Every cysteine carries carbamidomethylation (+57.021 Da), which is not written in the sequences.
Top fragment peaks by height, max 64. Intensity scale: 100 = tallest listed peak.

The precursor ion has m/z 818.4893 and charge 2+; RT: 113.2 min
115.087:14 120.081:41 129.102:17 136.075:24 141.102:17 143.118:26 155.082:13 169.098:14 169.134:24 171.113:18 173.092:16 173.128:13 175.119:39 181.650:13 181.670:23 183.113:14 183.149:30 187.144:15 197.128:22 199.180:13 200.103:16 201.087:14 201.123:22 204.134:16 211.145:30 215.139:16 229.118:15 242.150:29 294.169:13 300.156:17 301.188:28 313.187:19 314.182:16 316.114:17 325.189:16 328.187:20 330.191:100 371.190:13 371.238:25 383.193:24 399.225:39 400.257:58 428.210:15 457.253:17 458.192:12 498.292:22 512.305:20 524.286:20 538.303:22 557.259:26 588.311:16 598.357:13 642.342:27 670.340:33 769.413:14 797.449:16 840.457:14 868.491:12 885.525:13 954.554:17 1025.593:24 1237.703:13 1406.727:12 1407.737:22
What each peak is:
204.13	y2 +GK
400.26	y4 +PV
954.55	y9
1025.59	y10 +A
171.11	b2 +AV
399.23	b4 +LD
498.29	b5 +V
129.10	y1-H2O
143.12	a2
Sequence: AVLDVLAEVVVQPVGK
Confidence: high
Mods: none
Molecular formula: C75H130N18O22
Calculated monoisotopic mass: 1634.9607 Da
Mass error: +2.0 ppm
Intensity explained: 17%
Bond coverage: 7 of 15
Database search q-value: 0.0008
Protein: Probable PhiRv1 integrase (Rv1586c, O06604)
Residues: 439-454
Neutral mass: 1634.964 Da
Residues whose order the peaks leave open: A1-V2, L3-D4, E8-Q12, P13-V14, G15-K16

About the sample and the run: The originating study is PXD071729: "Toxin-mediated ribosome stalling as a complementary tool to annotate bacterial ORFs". Taxon: Mycobacterium tuberculosis H37Rv. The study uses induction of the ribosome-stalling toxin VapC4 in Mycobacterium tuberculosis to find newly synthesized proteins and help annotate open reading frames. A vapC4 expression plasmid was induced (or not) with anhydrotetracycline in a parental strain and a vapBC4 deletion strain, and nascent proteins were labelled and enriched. Enzyme used for proteolysis: trypsin. The instrument used was Orbitrap Eclipse.